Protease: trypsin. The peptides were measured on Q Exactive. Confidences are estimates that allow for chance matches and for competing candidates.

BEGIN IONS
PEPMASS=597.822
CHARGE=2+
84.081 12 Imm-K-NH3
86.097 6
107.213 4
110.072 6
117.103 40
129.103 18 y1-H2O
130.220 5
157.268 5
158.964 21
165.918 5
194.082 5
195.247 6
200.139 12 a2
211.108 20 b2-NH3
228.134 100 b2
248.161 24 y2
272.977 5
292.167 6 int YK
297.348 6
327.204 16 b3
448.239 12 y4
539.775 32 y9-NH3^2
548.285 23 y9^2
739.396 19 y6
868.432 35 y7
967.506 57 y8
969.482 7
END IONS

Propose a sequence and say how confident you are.
VQVEYKAETK - near certain

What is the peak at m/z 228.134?
m/z 228.134 is due to b2, that is, the first 2 residues (VQ), charge 1+.

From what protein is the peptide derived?
Heat shock 70 kDa protein (hspa1l.S, Q8AVE2), residues 103 to 112 (shared; other genes: 2).